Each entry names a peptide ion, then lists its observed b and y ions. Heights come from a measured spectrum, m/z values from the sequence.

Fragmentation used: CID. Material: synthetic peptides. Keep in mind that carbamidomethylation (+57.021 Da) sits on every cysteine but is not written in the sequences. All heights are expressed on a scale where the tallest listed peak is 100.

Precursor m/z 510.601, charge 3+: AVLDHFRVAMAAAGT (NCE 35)
171.113, 1% b2
177.087, 1% y2
248.124, 1% y3
284.197, 1% b3
319.161, 1% y4
342.179, 1% b6++
390.198, 1% y5
399.224, 1% b4
420.230, 1% b7++
469.764, 1% b8++
497.761, 1% y10++
505.283, 100% b9++
521.239, 1% y6
536.283, 1% b5
566.290, 1% y11++
570.803, 1% b10++
592.276, 1% y7
606.321, 2% b11++
641.840, 6% b12++
677.358, 7% b13++
680.346, 1% y13++
683.351, 1% b6
691.344, 1% y8
705.869, 5% b14++
839.452, 1% b7
1009.558, 1% b9
1131.573, 1% y11
1140.598, 1% b10

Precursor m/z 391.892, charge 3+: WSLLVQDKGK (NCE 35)
147.113, 11% y1
166.618, 6% y3++
204.134, 2% y2
274.119, 12% b2
288.161, 12% y5++
332.229, 5% y3
337.695, 39% y6++
394.237, 15% y7++
447.256, 9% y4
450.779, 95% y8++
485.771, 5% b8++
494.295, 100% y9++
500.287, 8% b4
514.282, 43% b9++
575.315, 13% y5
599.355, 1% b5
674.383, 3% y6
787.467, 1% y7
842.441, 1% b7

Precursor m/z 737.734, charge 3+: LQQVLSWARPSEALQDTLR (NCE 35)
242.150, 10% b2
288.203, 1% y2
316.672, 1% y5++
370.208, 7% b3
373.214, 1% y6++
389.251, 3% y3
469.277, 10% b4
473.254, 1% y8++
504.278, 3% y4
516.770, 1% y9++
541.809, 23% b9++
565.296, 12% y10++
582.361, 10% b5
590.335, 2% b10++
632.336, 8% y5
633.851, 5% b11++
643.347, 29% y11++
669.393, 8% b6
678.865, 34% y12++
698.373, 3% b12++
745.420, 4% y6
771.905, 23% y13++
790.433, 7% b14++
815.421, 84% y14++
816.457, 17% y7
854.462, 5% b15++
855.472, 6% b7
871.963, 100% y15++
911.976, 2% b16++
921.497, 69% y16++
926.509, 5% b8
945.500, 2% y8
962.500, 2% b17++
1032.532, 3% y9
1049.556, 6% y18++
1082.611, 5% b9
1129.585, 23% y10
1179.663, 1% b10
1266.695, 1% b11
1395.738, 1% b12
1466.775, 1% b13